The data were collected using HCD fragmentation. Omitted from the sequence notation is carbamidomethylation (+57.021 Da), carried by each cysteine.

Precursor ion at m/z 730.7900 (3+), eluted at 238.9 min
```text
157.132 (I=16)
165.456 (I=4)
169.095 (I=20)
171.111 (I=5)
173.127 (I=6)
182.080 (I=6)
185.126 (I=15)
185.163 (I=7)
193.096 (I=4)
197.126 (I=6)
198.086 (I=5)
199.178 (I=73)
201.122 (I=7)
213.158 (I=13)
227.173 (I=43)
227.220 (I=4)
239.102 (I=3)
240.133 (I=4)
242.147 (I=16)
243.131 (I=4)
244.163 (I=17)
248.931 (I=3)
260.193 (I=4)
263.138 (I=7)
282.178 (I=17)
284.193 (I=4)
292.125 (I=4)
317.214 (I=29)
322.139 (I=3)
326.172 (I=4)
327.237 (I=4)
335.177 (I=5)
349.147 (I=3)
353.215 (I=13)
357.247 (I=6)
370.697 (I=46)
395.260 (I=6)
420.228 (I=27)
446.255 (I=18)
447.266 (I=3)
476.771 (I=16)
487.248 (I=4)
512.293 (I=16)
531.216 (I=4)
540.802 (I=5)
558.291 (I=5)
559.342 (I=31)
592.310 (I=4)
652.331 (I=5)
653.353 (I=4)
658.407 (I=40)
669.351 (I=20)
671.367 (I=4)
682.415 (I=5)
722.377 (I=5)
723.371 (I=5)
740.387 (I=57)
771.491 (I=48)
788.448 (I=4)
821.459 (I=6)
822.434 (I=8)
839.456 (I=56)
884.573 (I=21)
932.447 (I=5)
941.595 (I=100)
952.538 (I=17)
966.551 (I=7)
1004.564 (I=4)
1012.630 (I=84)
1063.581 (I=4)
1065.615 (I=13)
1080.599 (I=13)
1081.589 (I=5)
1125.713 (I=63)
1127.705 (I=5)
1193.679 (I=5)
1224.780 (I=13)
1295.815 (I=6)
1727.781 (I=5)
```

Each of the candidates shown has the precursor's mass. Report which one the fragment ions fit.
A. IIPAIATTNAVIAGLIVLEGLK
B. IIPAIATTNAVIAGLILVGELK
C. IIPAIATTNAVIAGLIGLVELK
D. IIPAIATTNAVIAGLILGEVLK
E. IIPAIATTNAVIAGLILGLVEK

A fits best. Matched fragment ions of the b and y series: 16 for A, 14 for B, 13 for C, 13 for D and 12 for E.

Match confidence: very strong, 99%
Interpreted peaks:
| m/z | ion |
|---|---|
| 157.132 | int AI-CO |
| 169.095 | int PA |
| 171.111 | int AV |
| 185.126 | int AI |
| 185.163 | int VI-CO |
| 199.178 | a2 |
| 213.158 | int VI |
| 227.173 | b2 |
| 242.147 | int IAG |
| 243.131 | int LE |
| 260.193 | y2 |
| 282.178 | int IPA |
| 284.193 | int AVI |
| 317.214 | y3 |
| 353.215 | int PAIA |
| 395.260 | b4 |
| 446.255 | y4 |
| 559.342 | y5 |
| 658.407 | y6 |
| 771.491 | y7 |
| 884.573 | y8 |
| 941.595 | y9 |
| 966.551 | b10 |
| 1012.630 | y10 |
| 1065.615 | b11 |
| 1125.713 | y11 |
| 1224.780 | y12 |
| 1295.815 | y13 |